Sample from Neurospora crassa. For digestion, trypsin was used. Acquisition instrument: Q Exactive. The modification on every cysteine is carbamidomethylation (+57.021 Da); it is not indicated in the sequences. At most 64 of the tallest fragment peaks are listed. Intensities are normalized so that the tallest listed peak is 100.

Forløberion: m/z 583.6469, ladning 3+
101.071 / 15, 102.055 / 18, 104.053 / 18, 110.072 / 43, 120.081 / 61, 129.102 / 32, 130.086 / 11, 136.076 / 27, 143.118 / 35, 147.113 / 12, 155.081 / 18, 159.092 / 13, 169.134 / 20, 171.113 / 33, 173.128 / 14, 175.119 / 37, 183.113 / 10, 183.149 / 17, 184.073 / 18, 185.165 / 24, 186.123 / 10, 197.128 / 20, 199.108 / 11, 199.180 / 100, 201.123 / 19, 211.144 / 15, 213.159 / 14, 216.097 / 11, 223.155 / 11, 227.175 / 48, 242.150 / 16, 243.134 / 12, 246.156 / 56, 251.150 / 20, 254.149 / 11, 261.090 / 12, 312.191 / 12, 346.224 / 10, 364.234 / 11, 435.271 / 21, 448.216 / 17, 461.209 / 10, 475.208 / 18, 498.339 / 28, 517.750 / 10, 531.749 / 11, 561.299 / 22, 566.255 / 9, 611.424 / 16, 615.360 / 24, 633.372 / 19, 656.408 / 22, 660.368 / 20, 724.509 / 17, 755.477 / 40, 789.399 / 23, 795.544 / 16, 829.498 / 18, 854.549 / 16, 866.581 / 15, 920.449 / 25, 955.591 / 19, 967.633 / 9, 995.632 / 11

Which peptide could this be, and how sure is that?
HLIAPTPVMEVLSDAR
Match probability: 99%
Other candidates: none

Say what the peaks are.
102.055 is immonium E; 104.053 is immonium M; 110.072 is immonium H; 175.119 is y1; 216.097 is y4-NH3++; 223.155 is a2; 246.156 is y2; 251.150 is b2; 346.224 is b3-H2O; 364.234 is b3; 435.271 is b4; 448.216 is y4; 561.299 is y5; 615.360 is b6-H2O; 633.372 is b6; 660.368 is y6; 829.498 is b8; 920.449 is y8

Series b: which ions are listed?
b2, b3, b4, b6 and b8.

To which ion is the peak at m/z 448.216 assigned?
m/z 448.216: y4, the last 4 residues (SDAR), charge 1+.

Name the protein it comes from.
NAD-specific glutamate dehydrogenase (gdh-1, P00365), residues 452 to 467.

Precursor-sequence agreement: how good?
That is an error of -5.8 ppm, since the calculated m/z is 583.6503.